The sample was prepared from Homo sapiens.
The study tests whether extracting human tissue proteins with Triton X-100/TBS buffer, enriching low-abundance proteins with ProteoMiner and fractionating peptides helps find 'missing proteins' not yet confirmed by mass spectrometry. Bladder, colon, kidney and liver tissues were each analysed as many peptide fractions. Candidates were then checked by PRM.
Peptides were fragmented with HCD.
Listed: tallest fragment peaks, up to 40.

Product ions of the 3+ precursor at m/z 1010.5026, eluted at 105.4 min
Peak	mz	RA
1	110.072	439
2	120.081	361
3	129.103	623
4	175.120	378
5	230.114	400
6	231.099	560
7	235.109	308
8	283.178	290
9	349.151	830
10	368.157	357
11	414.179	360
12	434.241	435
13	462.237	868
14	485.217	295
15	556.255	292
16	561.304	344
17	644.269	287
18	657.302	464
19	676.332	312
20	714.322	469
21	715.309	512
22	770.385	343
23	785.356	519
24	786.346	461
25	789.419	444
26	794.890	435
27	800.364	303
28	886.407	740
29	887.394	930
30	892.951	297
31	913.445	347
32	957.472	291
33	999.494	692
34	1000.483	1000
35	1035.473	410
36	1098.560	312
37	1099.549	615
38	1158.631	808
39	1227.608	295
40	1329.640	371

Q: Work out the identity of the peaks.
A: 230.114: y2, 714.322: y6, 785.356: y7, 886.407: y8, 999.494: y9, 1098.560: y10, 1227.608: y11, 235.109: b2, 349.151: b3, 462.237: b4, 561.304: b5, 676.332: b6, 789.419: b7, 794.890: b14 2+, 892.951: b16-H2O 2+, 957.472: b17-H2O 2+, 434.241: a4, 231.099: internal TE, 414.179: internal EFH, 485.217: internal AEFH, 110.072: imm H, 120.081: imm F

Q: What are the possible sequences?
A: SFNIVDIKPANMEELTEVITAAEFHPN
Est. probability: 99%
Other candidates: none in contention

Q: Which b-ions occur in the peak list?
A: b2, b3, b4, b5, b6, b7 and b14.

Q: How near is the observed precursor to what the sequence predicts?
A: Error in ppm: +0.3 (calculated m/z 1010.5023).

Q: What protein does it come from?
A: Serine/threonine-protein phosphatase 2A 55 kDa regulatory subunit B alpha isoform (PPP2R2A, P63151), residues 211 to 237.